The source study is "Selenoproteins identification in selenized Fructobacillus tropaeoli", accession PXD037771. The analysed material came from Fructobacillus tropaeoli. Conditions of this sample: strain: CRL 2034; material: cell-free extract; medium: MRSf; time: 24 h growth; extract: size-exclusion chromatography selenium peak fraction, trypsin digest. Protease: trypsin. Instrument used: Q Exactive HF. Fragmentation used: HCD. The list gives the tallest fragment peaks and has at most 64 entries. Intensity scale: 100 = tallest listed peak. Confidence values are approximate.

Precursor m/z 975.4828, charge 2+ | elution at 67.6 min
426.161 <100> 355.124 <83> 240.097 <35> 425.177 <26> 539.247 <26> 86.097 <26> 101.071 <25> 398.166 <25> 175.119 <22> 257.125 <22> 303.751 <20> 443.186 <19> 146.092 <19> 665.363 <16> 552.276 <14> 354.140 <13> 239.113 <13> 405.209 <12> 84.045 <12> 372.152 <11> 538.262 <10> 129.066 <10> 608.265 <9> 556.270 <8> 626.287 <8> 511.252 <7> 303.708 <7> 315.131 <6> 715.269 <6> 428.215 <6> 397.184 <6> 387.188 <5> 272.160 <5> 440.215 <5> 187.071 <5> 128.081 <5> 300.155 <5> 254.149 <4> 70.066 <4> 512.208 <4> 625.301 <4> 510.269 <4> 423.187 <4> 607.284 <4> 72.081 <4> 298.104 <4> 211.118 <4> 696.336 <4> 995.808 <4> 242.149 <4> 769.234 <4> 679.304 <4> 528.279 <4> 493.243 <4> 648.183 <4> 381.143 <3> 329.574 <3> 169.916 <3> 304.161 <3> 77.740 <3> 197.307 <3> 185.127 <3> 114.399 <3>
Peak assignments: 84.045 imm(E-H2O) | 86.097 imm(L/I) | 101.071 a(1) | 129.066 internal GA | 175.119 y(1) | 185.127 internal AL | 187.071 internal DA | 239.113 b(2)-H2O | 240.097 b(2)-NH3 | 254.149 internal ALS-H2O | 257.125 b(2) | 272.160 internal ALS | 300.155 internal DAL | 304.161 y(2) | 315.131 internal QDA | 354.140 b(3)-H2O | 355.124 b(3)-NH3 | 372.152 b(3) | 387.188 internal DALS | 405.209 y(3) | 425.177 b(4)-H2O | 426.161 b(4)-NH3 | 428.215 internal QDAL | 443.186 b(4) | 528.279 a(5) | 538.262 b(5)-H2O | 539.247 b(5)-NH3 | 552.276 y(4) | 556.270 b(5) | 625.301 b(6)-H2O | 626.287 b(6)-NH3 | 665.363 y(5) | 696.336 b(7)-H2O
Shortlist: {"QQDALSALSGGAADLFTER": "99%"}
Modifications: none | Elemental formula: C82H132N24O31 | Monoisotopic mass: 1948.9490 Da | Precursor error: +1.0 ppm | Share of listed intensity explained: 75% | Backbone bonds with an ion: 9 of 18 | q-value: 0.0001 | Protein's organism: Fructobacillus tropaeoli | Observed mass: 1948.951 Da